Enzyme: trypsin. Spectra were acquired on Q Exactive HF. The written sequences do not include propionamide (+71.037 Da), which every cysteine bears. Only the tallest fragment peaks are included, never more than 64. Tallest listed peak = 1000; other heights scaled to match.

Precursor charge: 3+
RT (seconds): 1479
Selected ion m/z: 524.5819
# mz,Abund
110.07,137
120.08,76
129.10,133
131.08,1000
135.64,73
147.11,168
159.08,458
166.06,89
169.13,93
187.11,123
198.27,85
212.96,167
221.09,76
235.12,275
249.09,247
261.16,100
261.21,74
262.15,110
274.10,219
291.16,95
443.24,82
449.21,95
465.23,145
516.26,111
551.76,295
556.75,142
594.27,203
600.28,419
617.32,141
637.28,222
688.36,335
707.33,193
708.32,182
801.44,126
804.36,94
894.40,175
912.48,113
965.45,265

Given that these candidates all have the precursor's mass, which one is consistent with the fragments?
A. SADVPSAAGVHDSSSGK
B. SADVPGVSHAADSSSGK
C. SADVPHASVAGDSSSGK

Choose C, SADVPHASVAGDSSSGK. Totals of matched b and y ions: 8 for A, 8 for B and 12 for C.

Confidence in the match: confident
Fragment ions:
  147.11 y1
  291.16 y3
  465.23 y5
  637.28 y7
  708.32 y8
  894.40 y10
  965.45 y11
  551.76 y12^2+
  600.28 y13^2+
  707.33 y15^2+
  159.08 b2
  274.10 b3
  129.10 y1-H2O
  187.11 y2-NH3
  131.08 a2
  235.12 internal-PH
  110.07 immonium H